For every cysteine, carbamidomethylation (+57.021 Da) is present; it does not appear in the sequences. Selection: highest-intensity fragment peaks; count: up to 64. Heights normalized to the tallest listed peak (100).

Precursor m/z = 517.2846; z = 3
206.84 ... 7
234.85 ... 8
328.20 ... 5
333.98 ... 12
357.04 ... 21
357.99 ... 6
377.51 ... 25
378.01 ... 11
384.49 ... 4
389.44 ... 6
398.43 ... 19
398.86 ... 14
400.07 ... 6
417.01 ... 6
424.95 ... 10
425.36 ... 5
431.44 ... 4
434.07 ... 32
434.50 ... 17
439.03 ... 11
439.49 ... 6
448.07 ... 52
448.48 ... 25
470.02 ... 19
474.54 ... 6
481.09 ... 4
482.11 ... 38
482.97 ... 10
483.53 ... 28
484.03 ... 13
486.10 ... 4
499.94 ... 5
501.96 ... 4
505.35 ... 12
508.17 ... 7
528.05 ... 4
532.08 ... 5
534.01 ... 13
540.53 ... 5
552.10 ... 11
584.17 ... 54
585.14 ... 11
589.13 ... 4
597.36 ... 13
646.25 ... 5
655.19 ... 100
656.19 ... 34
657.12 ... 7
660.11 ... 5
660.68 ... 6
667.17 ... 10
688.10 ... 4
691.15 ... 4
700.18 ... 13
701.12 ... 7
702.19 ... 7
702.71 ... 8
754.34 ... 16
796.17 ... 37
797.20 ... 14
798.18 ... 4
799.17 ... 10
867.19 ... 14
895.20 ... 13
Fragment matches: y(3)+ +PIK 357.04, y(4)+ +L 470.02, y(5)+ +N 584.17, y(6)+ +A 655.19, y(7)+ +V 754.34, y(7)++ 377.51, y(12)++ 660.11, b(4)+ 481.09, b(6)+ +GE 667.17, b(6)++ 333.98, b(7)+ +E 796.17, b(7)++ 398.43, b(8)+ +V 895.20, b(8)++ 448.07, b(9)++ +A 483.53, b(10)++ +N 540.53, b(11)++ +L 597.36, b(8)-H2O++ 439.03, y(3)+ isotope 357.99, y(5)+ isotope 585.14, y(6)+ isotope 656.19, b(7)+ isotope 797.20
Top hit: VMHLGEEVANLPIK, high, 99%
PTMs: none
Formula: C69H116N18O20S
Precursor mass error: -0.9 ppm
Share of listed intensity explained: 57%
Backbone bonds with an ion: 8 of 13
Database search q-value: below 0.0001
Source protein: Phosphoribosylformylglycinamidine synthase subunit PurL (purL, A0A7Y2R641)
Neutral mass: 1548.832 Da
Order not shown by the fragments: V1-M2, H3-L4, G5-E6, P12-K14

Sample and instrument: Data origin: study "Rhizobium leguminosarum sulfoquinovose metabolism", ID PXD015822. organism=Rhizobium cf. leguminosarum. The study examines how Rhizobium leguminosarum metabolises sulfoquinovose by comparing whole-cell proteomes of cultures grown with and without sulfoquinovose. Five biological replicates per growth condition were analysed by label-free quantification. Whole-cell lysates in SDS buffer, acetone precipitation, urea/thiourea resuspension, TCEP reduction, chloroacetamide alkylation, overnight trypsin digestion, C18 StageTip cleanup; label-free DDA on LTQ Orbitrap Elite. Sample details: material: whole cell lysate; treatment: sulfoquinovose. The proteins had been digested by trypsin. Acquisition: CID on LTQ Orbitrap Elite. MS2 resolution: low (0.5 m/z tolerance).